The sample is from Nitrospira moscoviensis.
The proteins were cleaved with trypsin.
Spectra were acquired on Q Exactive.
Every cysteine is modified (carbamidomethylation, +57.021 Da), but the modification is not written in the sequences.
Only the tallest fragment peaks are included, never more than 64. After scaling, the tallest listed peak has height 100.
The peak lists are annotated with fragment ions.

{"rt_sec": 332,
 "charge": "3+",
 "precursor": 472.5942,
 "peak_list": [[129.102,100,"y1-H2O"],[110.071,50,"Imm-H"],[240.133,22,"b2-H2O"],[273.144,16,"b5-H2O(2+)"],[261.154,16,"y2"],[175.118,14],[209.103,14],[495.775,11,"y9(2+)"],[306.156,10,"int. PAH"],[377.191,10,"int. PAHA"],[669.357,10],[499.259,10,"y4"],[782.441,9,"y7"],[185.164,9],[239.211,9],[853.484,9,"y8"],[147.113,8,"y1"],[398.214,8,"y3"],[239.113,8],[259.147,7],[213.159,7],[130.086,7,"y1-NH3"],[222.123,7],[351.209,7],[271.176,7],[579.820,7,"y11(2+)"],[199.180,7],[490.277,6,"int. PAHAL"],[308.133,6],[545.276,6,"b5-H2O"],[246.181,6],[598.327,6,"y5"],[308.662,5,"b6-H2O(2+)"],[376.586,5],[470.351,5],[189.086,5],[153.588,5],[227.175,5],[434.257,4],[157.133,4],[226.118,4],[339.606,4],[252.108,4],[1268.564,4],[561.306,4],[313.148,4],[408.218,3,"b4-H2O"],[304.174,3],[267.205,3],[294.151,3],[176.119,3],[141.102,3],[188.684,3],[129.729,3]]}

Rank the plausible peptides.
- EKPAHALAVTHNK 99%

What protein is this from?
Lipoprotein (NITMOv2_4118, A0A0K2GHS3), residues 91 to 103.

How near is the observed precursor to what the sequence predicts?
We calculate m/z 472.5966, so the error is -5.2 ppm.

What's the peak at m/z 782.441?
Assignment for m/z 782.441: y7, i.e. the last 7 residues (LAVTHNK), charge 1+.

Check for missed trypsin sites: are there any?
No.